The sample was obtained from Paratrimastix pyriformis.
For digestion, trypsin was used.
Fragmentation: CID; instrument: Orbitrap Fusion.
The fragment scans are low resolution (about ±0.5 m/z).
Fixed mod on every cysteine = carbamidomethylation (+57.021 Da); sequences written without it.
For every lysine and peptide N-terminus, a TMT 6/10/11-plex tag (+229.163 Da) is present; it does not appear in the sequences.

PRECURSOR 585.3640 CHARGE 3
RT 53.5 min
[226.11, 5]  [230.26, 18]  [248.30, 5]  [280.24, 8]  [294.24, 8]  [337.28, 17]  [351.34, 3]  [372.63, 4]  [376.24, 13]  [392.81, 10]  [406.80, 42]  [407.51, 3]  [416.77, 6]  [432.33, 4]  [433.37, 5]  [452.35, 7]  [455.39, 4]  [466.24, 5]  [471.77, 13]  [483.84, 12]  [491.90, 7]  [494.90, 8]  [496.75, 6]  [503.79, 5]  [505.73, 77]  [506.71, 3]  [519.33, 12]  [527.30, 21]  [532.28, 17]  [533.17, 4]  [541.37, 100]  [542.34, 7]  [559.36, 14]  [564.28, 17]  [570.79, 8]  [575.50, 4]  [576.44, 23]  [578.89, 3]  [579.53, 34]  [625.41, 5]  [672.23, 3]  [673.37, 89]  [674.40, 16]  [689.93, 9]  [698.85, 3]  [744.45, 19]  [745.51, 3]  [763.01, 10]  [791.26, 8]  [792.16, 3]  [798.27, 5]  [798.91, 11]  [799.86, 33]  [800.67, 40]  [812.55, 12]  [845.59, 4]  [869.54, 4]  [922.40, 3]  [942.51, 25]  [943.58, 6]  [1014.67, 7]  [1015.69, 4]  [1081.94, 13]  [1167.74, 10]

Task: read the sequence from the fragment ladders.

The precursor is at m/z 585.3640, its charge is 3+, and its neutral mass is 1753.070 Da.

Start at 19.018 (water plus a proton) and follow the y series from the C-terminus:
y1 376.24: +357.22 = K(+229.16)
y3 576.44: +200.20 = possibly A + E, or L/I + S, or T + V (order not shown)
y4 673.37: +96.93 = P
y5 744.45: +71.08 = A
y6 845.59: +101.14 = T
y7 942.51: +96.92 = P
y9 1167.74: +225.23 = possibly P + Q (order not shown)
MH+ minus the last y ion: 586.34 = K(+229.16) with the terminal +229.16

Together the steps give K[gap 225.23]PTAP[gap 200.20]K, with each open stretch written as its mass.

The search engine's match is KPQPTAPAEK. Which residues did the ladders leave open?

225.23 Da is PQ, whose residues add up to 225.111.
200.20 Da is AE, whose residues add up to 200.080.
Peptide mass: 1753.071 Da (calculated).

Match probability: 99%
Explained peaks:
mz,ion
376.24,y1
576.44,y3
673.37,y4
337.28,y4++
744.45,y5
372.63,y5++
845.59,y6
942.51,y7
471.77,y7++
1167.74,y9
294.24,b1++
812.55,b3
406.80,b3++
455.39,b4++
505.73,b5++
541.37,b6++
625.41,b8++
689.93,b9++
532.28,b6-H2O++
559.36,y3-NH3 or a1
579.53,prec-H2O+++
674.40,y4 isotope
745.51,y5 isotope
943.58,y7 isotope